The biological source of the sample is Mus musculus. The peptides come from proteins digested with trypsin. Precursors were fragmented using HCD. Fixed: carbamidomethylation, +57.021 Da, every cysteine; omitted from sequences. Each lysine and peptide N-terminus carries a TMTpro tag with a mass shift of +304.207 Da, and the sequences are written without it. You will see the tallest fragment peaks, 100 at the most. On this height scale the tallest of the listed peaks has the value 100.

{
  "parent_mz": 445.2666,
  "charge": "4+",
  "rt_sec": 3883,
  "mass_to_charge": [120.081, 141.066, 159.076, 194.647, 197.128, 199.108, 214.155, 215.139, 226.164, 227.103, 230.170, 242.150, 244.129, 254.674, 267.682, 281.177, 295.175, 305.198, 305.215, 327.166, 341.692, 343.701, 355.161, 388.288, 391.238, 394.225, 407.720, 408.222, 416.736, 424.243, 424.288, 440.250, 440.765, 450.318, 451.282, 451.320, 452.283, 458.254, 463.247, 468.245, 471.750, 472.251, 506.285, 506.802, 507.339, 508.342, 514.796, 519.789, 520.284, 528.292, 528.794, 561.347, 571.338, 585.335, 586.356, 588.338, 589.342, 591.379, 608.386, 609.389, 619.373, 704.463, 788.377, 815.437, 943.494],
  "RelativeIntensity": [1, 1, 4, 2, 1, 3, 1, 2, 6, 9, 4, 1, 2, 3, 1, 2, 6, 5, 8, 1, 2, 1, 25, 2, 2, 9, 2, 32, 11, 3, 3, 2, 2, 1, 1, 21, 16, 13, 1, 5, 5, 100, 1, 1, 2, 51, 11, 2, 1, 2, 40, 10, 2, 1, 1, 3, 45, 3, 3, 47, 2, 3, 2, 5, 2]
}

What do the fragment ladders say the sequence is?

In neutral form, the 4+ precursor at m/z 445.2666 has a mass of 1777.037 Da.

y fragments, read from the C-terminus, starting with one water and one proton (19.018):
y1 451.320: +432.302 = K(+304.21)
y2 508.342: +57.022 = G
y3 609.389: +101.047 = T
From the last y ion up to MH+: 1168.66 = a gap (residues unknown)

b series, N-terminal end first, starting from the mass of a proton (1.007):
b1 452.283: +451.276 = F with the terminal +304.21
b2 589.342: +137.059 = H
b4 815.437: +226.095 = maybe E + P; order not shown
b5 943.494: +128.057 = Q

Between the cleavages of b 943.494 and y 609.389, by the precursor mass: 226.17 = tentatively L/I + L/I

What the steps support is FH[226.095]Q[226.17]TGK; they leave the rest open.

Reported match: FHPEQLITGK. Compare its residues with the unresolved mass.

The gap of 226.095 is PE, calculated 226.095.
The gap of 226.17 is LI, calculated 226.168.
The peptide's calculated mass is 1777.038 Da.

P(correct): 99%
Ions assigned: 472.25 = b5++, 508.34 = y2, 609.39 = y3, 589.34 = b2, 528.79 = b6++, 408.22 = b4++, 355.16 = internal PEQ, 451.32 = y1, 452.28 = b1, 561.35 = a2, 227.10 = internal PE, 305.22 = tag ion, 295.18 = b2++, 226.16 = y1++, 468.25 = internal PEQL, 305.20 = y3++, 815.44 = b4, 159.08 = internal TG, 199.11 = internal PE-CO, 254.67 = y2++, 424.29 = a1, 704.46 = y4-H2O, 591.38 = y3-H2O, 943.49 = b5, 440.77 = parent-H2O++++, 215.14 = internal IT, 519.79 = b6-H2O++, 585.34 = b7++, 120.08 = F immonium, 586.36 = y8-H2O++, 214.16 = internal QL-CO, 197.13 = internal IT-H2O, 343.70 = b3++, 463.25 = b5-H2O++, 141.07 = internal TG-H2O, 242.15 = internal QL, 520.28 = b6-NH3++